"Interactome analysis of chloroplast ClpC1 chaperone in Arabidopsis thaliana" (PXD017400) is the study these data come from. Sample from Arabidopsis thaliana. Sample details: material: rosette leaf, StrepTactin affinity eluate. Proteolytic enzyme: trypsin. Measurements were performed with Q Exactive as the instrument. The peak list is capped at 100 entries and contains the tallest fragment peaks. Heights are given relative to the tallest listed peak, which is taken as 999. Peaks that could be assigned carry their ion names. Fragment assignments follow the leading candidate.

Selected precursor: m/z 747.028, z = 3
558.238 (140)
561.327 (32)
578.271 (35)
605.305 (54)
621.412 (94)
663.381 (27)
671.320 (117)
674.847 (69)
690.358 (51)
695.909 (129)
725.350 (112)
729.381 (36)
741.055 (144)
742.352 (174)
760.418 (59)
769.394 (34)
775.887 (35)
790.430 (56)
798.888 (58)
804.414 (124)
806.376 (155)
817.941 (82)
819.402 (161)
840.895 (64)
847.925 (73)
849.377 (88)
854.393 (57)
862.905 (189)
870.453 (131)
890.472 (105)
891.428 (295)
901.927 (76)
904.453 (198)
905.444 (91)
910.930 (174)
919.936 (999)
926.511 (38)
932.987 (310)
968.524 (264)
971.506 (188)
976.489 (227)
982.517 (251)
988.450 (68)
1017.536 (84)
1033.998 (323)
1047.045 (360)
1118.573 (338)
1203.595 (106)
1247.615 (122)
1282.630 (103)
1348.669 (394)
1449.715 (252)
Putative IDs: not identified